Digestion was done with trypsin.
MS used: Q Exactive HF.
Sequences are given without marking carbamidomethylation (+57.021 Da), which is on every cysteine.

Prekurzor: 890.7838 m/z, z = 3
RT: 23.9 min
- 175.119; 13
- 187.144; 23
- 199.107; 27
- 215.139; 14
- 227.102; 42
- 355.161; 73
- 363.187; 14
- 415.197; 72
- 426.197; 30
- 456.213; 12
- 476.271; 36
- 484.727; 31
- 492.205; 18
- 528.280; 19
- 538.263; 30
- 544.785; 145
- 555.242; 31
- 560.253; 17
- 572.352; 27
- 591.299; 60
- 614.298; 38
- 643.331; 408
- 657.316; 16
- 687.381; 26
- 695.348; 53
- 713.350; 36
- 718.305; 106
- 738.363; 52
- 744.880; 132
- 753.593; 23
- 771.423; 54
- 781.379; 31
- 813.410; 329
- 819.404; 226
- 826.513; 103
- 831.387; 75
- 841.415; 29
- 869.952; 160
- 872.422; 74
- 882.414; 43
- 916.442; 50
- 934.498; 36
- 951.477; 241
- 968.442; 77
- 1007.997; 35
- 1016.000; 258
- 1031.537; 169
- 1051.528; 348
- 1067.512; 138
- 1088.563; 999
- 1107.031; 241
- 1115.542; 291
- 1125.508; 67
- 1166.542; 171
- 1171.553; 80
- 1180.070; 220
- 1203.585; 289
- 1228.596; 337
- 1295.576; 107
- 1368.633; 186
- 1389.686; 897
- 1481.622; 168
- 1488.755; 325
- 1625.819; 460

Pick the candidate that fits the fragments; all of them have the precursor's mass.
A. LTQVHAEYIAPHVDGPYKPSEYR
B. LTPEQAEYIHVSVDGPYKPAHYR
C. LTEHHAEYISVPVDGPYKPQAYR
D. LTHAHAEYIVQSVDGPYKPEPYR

Candidate B: LTPEQAEYIHVSVDGPYKPAHYR. The counts of b and y ions that match are 4 for A, 22 for B, 3 for C and 3 for D.

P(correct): 99%
Annotated peaks:
175.119  y_1
187.144  a_2
199.107  internal TP
215.139  b_2
227.102  internal PE
355.161  internal PEQ
426.197  internal PEQA
492.205  internal QAEY
544.785  y_9²⁺
555.242  internal PEQAE
643.331  y_5
695.348  y_12²⁺
718.305  internal PEQAEY
744.880  y_13²⁺
771.423  y_6
813.410  y_14²⁺
819.404  y_21³⁺
869.952  y_15²⁺
934.498  y_7
951.477  y_16²⁺
1016.000  y_17²⁺
1031.537  y_8
1051.528  y_18²⁺
1088.563  y_9
1107.031  y_19-NH3²⁺
1115.542  y_19²⁺
1171.553  y_20-NH3²⁺
1180.070  y_20²⁺
1203.585  y_10
1228.596  y_21²⁺
1389.686  y_12
1488.755  y_13
1625.819  y_14